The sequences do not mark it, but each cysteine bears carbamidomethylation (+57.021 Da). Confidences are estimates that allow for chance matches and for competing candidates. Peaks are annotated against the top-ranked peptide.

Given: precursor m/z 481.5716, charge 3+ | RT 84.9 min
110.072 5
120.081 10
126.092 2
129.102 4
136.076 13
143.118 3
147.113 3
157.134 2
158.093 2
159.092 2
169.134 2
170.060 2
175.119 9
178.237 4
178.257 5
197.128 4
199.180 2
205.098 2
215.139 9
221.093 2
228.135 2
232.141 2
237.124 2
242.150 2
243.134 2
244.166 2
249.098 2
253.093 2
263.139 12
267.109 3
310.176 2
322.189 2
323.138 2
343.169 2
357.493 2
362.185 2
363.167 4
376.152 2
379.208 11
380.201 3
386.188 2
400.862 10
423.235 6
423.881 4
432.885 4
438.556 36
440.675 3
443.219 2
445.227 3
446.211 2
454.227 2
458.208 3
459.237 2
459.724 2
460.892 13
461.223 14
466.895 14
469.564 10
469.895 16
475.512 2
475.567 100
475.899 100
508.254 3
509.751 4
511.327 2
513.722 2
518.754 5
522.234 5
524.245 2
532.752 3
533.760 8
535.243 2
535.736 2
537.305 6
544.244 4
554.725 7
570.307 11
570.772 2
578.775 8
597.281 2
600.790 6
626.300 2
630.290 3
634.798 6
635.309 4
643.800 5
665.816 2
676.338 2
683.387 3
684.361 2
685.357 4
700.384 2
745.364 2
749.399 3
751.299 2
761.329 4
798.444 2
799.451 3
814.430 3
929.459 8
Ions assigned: no ion series assigned
Leading candidate: unknown
Precursor neutral mass: 1441.693 Da

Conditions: The sample analysed here came from Moorella thermoacetica ATCC 39073. Recorded for this sample: strain: ATCC 39073. Proteins were cut into peptides with trypsin. Tandem mass spectra were obtained on Orbitrap Fusion Lumos by means of HCD fragmentation.